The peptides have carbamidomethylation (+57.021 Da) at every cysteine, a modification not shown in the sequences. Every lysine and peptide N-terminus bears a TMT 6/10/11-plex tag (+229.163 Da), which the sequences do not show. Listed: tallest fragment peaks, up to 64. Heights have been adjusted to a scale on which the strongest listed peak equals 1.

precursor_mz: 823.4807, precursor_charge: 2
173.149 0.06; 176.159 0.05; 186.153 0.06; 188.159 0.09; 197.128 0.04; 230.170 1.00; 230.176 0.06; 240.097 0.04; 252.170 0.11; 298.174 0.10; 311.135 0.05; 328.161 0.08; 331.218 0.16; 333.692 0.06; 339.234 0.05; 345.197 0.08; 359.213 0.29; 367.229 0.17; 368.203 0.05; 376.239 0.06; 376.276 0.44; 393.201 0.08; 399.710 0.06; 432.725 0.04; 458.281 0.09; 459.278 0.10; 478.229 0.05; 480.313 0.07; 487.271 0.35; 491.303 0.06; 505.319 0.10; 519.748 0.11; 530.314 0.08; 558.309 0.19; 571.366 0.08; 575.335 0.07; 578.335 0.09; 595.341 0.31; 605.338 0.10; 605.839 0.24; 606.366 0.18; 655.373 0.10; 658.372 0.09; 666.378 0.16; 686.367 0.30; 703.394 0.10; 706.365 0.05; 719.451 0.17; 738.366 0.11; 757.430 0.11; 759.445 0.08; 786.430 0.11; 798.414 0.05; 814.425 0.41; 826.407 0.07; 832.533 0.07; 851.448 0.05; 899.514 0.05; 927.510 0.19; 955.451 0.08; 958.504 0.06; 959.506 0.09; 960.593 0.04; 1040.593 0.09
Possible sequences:
* EQAQQILTEK: almost certain, 99%
Formula: C66[13C]8H126N16[15N]2O23
Calculated monoisotopic mass: 1644.9452 Da
Mass error: +1.0 ppm
Protein's organism: Rattus norvegicus
Neutral mass: 1644.947 Da
Residues the ladder does not order: none
Marked peaks: 230.170 [tag ion], 328.161 [int QAQ], 331.218 [a1], 359.213 [b1], 376.276 [y1], 459.278 [a2], 487.271 [b2], 505.319 [y2], 530.314 [a3], 558.309 [b3], 606.366 [y3], 658.372 [a4], 686.367 [b4], 719.451 [y4], 786.430 [a5], 814.425 [b5], 832.533 [y5], 899.514 [a6], 927.510 [b6], 960.593 [y6], 1040.593 [b7]
Probably mixed in: HLDACETM[Oxidation]GNATAICSDK (3+), giving 480.313 [b2], 491.303 [y2], 578.335 [y3], 595.341 [b3], 666.378 [b4], 738.366 [y4], 826.407 [b5], 851.448 [y5], 955.451 [b6]

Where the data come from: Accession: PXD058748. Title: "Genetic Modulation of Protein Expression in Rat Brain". Sample: Rattus norvegicus. The sample: material: whole brain. The enzyme used for digestion was trypsin. The measurements used Orbitrap Fusion as the mass spectrometer and HCD for fragmentation.